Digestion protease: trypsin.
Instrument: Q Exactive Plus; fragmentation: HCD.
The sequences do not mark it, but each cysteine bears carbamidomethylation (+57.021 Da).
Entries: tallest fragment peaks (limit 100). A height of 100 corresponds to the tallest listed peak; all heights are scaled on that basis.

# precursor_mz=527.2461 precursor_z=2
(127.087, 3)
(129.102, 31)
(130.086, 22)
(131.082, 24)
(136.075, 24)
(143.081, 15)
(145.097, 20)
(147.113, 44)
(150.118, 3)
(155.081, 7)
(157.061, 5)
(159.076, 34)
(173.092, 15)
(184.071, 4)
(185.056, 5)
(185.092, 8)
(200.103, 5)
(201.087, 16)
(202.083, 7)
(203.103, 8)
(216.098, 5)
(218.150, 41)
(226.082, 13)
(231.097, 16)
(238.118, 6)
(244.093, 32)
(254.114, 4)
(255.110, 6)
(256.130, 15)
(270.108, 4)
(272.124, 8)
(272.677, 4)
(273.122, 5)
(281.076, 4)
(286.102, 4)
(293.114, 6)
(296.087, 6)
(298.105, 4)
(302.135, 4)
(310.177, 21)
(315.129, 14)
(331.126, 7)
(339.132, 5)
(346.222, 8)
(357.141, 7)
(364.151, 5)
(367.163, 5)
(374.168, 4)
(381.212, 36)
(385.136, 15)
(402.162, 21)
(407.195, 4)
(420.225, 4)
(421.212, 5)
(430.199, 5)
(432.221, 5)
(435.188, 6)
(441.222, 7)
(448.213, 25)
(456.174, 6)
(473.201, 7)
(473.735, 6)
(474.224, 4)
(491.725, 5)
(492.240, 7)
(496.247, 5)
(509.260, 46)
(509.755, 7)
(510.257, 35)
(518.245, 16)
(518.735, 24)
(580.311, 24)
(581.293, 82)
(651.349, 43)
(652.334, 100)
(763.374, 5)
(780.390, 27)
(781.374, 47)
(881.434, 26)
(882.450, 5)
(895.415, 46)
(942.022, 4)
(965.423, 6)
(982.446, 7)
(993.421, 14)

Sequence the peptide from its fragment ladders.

From precursor m/z 527.2461 and charge 2+, the neutral mass comes to 1052.478 Da.

y ladder, starting at 19.018 for water plus a proton, read from the C-terminus:
y1 147.113: +128.095 = K
y2 218.150: +71.037 = A
y3 381.212: +163.062 = Y
y4 510.257: +129.045 = E
y5 581.293: +71.036 = A
y6 652.334: +71.041 = A
y7 781.374: +129.040 = E
y8 895.415: +114.041 = N
y9 982.446: +87.031 = S
Step from the last y ion to MH+: 71.04 = A

Series: b; read from: N-terminus; start: a proton (1.007):
b2 159.076: +158.069 = possibly A + S, or G + T
b3 273.122: +114.046 = N
b4 402.162: +129.040 = E
b5 473.201: +71.039 = A

The peptide that matches is ASNEAAEYAK, with a calculated mass of 1052.477 Da.

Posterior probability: 0.99
Identified fragments: y1-H2O = 129.102; y1-NH3 = 130.086; a2 = 131.082; immonium Y = 136.075; internal AA = 143.081; y1 = 147.113; b2 = 159.076; internal SN-H2O = 184.071; internal EA = 201.087; internal SN = 202.083; internal NE-CO = 216.098; y2 = 218.150; internal NE-H2O = 226.082; internal NE = 244.093; internal EAA-H2O = 254.114; b3-H2O = 255.110; internal EAA = 272.124; b3 = 273.122; internal EY = 293.114; internal NEA = 315.129; internal SNE = 331.126; internal AEY = 364.151; a4 = 374.168; y3 = 381.212; b4-NH3 = 385.136; b4 = 402.162; internal AAEY = 435.188; y8++ = 448.213; b5-NH3 = 456.174; b5 = 473.201; y9++ = 491.725; y4-H2O = 492.240; y4 = 510.257; precursor-H2O++ = 518.245; precursor-NH3++ = 518.735; y5 = 581.293; y6 = 652.334; y7-H2O = 763.374; y7 = 781.374; y8 = 895.415; y9-NH3 = 965.423; y9 = 982.446
Likely also present: ATTEAAAQYK/2 at m/z 527.26, with b2 = 173.092; y2 = 310.177; y5 = 580.311; y6 = 651.349; y7 = 780.390; y8 = 881.434